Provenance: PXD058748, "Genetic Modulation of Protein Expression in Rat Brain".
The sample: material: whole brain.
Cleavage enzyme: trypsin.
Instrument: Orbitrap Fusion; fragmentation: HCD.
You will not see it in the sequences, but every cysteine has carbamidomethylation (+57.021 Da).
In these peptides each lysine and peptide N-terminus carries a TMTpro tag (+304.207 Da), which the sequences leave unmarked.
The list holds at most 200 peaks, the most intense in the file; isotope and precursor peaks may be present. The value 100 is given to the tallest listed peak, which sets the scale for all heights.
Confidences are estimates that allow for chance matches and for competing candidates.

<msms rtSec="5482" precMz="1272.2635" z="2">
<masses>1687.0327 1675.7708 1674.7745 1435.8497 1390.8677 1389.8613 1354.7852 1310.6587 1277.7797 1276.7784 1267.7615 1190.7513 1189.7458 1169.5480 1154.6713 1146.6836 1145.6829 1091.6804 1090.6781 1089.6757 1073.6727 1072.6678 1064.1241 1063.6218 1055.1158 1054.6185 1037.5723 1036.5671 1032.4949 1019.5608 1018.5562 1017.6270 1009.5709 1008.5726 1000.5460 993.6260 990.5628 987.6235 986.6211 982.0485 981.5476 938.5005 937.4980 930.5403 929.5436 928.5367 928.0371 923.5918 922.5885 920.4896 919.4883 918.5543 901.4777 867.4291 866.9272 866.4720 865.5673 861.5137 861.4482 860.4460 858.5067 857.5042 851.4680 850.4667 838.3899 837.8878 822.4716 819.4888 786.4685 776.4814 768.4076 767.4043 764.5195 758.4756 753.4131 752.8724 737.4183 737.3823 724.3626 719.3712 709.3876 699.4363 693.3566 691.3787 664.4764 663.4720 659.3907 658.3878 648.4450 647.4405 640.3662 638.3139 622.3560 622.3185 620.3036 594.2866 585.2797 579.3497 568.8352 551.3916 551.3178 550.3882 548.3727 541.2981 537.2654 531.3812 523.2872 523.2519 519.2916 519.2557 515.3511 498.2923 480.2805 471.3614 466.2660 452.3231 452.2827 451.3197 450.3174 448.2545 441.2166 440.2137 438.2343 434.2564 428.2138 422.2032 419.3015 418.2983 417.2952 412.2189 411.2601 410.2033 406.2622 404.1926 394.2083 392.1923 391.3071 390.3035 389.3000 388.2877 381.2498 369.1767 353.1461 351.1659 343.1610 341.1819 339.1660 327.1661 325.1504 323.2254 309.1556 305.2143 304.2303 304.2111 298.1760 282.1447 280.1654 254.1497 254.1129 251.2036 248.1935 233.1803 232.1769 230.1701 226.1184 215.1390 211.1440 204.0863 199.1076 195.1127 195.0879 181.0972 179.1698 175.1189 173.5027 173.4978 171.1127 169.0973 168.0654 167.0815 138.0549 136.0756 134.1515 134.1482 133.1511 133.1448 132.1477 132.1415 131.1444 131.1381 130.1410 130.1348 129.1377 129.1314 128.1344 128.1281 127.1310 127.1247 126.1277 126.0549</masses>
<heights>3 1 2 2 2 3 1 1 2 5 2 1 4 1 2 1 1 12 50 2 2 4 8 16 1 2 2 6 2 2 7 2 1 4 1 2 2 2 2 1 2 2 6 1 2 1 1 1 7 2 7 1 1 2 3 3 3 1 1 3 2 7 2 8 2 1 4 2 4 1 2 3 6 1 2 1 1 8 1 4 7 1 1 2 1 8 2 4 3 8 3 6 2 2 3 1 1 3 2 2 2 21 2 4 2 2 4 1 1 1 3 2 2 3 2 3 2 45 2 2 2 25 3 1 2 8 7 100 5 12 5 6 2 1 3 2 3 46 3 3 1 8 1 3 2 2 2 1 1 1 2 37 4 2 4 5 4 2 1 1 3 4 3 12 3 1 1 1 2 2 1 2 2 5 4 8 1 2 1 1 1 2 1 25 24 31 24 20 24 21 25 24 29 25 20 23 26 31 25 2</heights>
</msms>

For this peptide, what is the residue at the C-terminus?
K (lysine).

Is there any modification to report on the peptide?
Modifications to report: none.

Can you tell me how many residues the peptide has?
20 residues long.

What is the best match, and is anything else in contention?
* IPPSSAPTVLSVPAGTTIVK: 99%

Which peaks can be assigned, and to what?
y1 at 451.32 | y2 at 550.39 | y3 at 663.47 | y4 at 764.52 | y5 at 865.57 | y6 at 922.59 | y7 at 993.63 | y8 at 1090.68 | y9 at 1189.75 | y10 at 1276.78 | y11 at 1389.86 | y14 at 1687.03 | y19++ at 1063.62 | b1 at 418.30 | b2 at 515.35 | b4 at 699.44 | b5 at 786.47 | b6 at 857.50 | b9 at 1154.67 | b10 at 1267.76 | b11 at 1354.79 | y8-H2O at 1072.67 | y19-H2O++ at 1054.62 | b12-H2O at 1435.85 | a1 at 390.30 | a5 at 758.48 | AP internal at 169.10 | PT-CO internal at 171.11 | PT-H2O internal at 181.10 | PP internal at 195.11 | PT internal at 199.11 | TI internal at 215.14 | PAG internal at 226.12 | PTV-H2O internal at 280.17 | PPS internal at 282.14 | PTV internal at 298.18 | PAGT internal at 327.17 | PSSA internal at 343.16 | PPSS internal at 369.18 | PTVL internal at 411.26 | PAGTT internal at 428.21 | PPSSA internal at 440.21 | PTVLS internal at 498.29 | PPSSAP internal at 537.27 | PAGTTI internal at 541.30 | tag ion at 305.21 | tag reporter at 126.13 | tag reporter at 127.12 | tag reporter at 127.13 | tag reporter at 128.13 | tag reporter at 128.13 | tag reporter at 129.13 | tag reporter at 129.14 | tag reporter at 130.13 | tag reporter at 130.14 | tag reporter at 131.14 | tag reporter at 131.14 | tag reporter at 132.14 | tag reporter at 132.15 | tag reporter at 133.14 | tag reporter at 133.15 | tag reporter at 134.15 | tag reporter at 134.15 | a1 isotope at 391.31 | b1 isotope at 419.30 | PPSSA internal isotope at 441.22 | y1 isotope at 452.32 | y2 isotope at 551.39 | y3 isotope at 664.48 | b6 isotope at 858.51 | y6 isotope at 923.59 | y19-H2O++ isotope at 1055.12 | y19++ isotope at 1064.12 | y8-H2O isotope at 1073.67 | y8 isotope at 1091.68 | y9 isotope at 1190.75 | y10 isotope at 1277.78 | y11 isotope at 1390.87